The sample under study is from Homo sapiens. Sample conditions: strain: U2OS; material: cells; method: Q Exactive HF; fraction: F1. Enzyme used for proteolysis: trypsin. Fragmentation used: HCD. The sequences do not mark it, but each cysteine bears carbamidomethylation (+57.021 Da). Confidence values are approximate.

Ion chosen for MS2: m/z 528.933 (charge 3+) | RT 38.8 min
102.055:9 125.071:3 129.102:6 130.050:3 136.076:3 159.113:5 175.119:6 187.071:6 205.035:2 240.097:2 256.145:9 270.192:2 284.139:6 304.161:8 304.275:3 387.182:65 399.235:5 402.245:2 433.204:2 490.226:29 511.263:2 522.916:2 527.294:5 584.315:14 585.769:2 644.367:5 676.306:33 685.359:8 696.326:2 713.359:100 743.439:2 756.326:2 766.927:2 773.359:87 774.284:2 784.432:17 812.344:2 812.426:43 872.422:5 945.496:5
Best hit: RLEQGEVPWGEER (prob. 99%)
Formula: C68H105N21O23 | Theoretical neutral mass: 1583.7692 Da | Bonds covered: 11 of 12 | From protein: Zinc finger protein 337 (ZNF337, Q9Y3M9) | Organism: Homo sapiens | Observed mass: 1583.777 Da | Order taken from the database: R1-L2
Peak annotations:
102.055 9 imm E
125.071 3 none
129.102 6 none
130.050 3 none
136.076 3 none
159.113 5 none
175.119 6 y1+
187.071 6 int. GE
205.035 2 none
240.097 2 none
256.145 9 int. PW-CO
270.192 2 b2+
284.139 6 int. PW
304.161 8 y2+
304.275 3 none
387.182 65 y6++
399.235 5 b3+
402.245 2 none
433.204 2 y3+
490.226 29 y4+
511.263 2 none
522.916 2 none
527.294 5 b4+
584.315 14 b5+
585.769 2 none
644.367 5 none
676.306 33 y5+
685.359 8 a6+
696.326 2 b6-NH3+
713.359 100 b6+
743.439 2 none
756.326 2 y6-NH3+
766.927 2 none
773.359 87 y6+
774.284 2 none
784.432 17 a7+
812.344 2 none
812.426 43 b7+
872.422 5 y7+
945.496 5 none